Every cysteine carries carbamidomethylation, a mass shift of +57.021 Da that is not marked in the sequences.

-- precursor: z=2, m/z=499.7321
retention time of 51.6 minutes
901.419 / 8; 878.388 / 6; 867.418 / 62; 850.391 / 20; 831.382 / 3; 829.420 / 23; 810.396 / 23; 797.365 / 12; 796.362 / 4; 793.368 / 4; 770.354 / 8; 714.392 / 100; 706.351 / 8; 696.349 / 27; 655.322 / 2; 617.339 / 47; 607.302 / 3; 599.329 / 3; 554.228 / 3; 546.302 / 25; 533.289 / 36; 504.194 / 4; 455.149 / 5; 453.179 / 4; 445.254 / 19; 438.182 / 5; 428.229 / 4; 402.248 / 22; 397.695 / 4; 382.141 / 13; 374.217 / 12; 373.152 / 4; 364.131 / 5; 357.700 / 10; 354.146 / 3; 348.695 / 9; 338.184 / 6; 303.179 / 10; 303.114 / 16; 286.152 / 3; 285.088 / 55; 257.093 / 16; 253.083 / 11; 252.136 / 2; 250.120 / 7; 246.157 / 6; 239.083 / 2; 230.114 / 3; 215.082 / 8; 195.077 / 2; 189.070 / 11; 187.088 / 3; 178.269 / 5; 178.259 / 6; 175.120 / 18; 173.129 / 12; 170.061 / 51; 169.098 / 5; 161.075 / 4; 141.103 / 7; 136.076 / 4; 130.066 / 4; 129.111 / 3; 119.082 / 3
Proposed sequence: MGNYMVQR [99%]
Mods: none
Chemical formula: C41H67N13O12S2
Intensity explained: 31%
Cleavages seen: 7 of 7
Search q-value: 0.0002
Residues the ladder does not order: none
Assignments:
- Y immonium, 136.076
- a2, 161.075
- y1, 175.120
- b2, 189.070
- y2-NH3, 286.152
- b3, 303.114
- y2, 303.179
- y3, 402.248
- y4, 533.289
- y5, 696.349
- y6-NH3, 793.368
- y6, 810.396
- y7-NH3, 850.391
- y7, 867.418

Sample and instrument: The sample analysed here came from Rhizobium etli CFN 42. Cells lysed in urea/CHAPS, reduced, alkylated with IAA, ethanol-precipitated, lysines chemically acetylated, trypsin-digested, SDC removed; nano-LC-MS/MS on Orbitrap, MaxQuant label-free identification. Sample details: strain: CFN42; material: bacteroids from root nodules; setting: symbiosis with Phaseolus vulgaris; time: 18 days post-inoculation. The proteins had been digested by trypsin. Fragmentation: HCD; instrument: LTQ.